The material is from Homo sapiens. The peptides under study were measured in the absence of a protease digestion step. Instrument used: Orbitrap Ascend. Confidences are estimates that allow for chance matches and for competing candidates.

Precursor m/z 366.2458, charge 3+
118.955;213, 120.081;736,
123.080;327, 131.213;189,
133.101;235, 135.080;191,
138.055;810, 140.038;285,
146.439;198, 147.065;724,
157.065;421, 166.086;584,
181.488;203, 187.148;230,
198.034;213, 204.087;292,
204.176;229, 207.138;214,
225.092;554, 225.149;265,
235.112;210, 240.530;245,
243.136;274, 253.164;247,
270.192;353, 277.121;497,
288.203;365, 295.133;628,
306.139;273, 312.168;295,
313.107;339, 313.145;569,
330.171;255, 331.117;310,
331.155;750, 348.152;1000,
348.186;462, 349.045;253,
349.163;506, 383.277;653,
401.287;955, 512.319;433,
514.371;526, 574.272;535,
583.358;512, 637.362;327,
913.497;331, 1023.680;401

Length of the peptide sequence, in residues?
Its length is 9 residues.

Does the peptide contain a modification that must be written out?
No, none.

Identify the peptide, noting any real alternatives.
RLLEAIIRL
Conf.: 0.99
Lower-ranked matches: n/a

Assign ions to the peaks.
m/z 288.203: y2
m/z 401.287: y3
m/z 514.371: y4
m/z 270.192: b2
m/z 383.277: b3
m/z 512.319: b4
m/z 583.358: b5
m/z 253.164: b2-NH3

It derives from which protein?
Unconventional myosin-XIX (MYO19, Q96H55), residues 855 to 863.

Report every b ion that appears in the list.
b2, b3, b4 and b5.